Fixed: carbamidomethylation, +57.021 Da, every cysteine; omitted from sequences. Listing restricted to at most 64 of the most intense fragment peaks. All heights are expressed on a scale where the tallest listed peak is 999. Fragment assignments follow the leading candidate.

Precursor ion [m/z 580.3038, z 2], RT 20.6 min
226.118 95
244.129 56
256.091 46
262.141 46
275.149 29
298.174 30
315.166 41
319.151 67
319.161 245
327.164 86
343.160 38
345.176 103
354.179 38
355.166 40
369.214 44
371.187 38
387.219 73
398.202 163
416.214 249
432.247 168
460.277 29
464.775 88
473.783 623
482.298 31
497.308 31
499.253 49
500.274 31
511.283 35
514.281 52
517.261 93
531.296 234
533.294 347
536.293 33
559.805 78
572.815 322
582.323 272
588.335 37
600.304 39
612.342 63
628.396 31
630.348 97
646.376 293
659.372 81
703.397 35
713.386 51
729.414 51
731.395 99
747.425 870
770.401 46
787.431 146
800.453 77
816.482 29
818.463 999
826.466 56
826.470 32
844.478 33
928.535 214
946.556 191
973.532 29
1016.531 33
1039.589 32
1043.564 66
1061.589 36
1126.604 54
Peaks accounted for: 460.277 -> y4+, 588.335 -> y5+ +Q, 659.372 -> y6+ +A, 787.431 -> y7+ +Q, 973.532 -> y9+ +SV, 770.401 -> y7-NH3+, 256.091 -> b3-H2O+
Putative peptide: ADSVQAQALEK (very likely, 90%)
PTMs: none
Share of listed intensity explained: 5%
Protein match: Localization factor PodJL (podJ, B8GXA0)
Location: 371-381
Protein's organism: Caulobacter vibrioides

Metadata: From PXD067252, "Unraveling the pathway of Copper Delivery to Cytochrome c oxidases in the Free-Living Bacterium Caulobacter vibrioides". organism=Caulobacter vibrioides NA1000. Sample details: strain: NA1000; material: whole cells. Cleaved with trypsin. Recorded on timsTOF Pro.